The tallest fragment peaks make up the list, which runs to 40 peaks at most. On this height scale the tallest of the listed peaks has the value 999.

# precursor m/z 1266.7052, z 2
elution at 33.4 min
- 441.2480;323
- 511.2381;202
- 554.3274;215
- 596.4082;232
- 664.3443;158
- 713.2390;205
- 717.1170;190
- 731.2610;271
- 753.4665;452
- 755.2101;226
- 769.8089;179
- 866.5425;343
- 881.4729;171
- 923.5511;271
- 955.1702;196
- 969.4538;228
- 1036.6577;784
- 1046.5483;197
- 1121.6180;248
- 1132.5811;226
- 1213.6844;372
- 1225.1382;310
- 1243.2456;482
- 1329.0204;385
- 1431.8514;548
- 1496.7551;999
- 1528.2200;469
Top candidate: AGQLALKALGLPNAIDGTLVGNLSPE (90%)
Modifications: none; Calculated mass: 2531.3959 Da; Mass error: -0.0 ppm; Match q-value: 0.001; Precursor neutral mass: 2531.396 Da; Order not fixed by the main ion series: A1-A5, K7-A8, P12-I15, D16-E26
Ions assigned: 1496.7551 (y15) | 1036.6577 (b11) | 1431.8514 (b15) | 753.4665 (b8) | 866.5425 (b9) | 441.2480 (b5) | 923.5511 (b10) | 554.3274 (b6)

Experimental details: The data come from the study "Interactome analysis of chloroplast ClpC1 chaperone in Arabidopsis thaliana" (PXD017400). The sample material stems from Arabidopsis thaliana. Conditions of this sample: material: rosette leaf, StrepTactin affinity eluate. The sample was digested using trypsin. Tandem mass spectra were obtained on Q Exactive.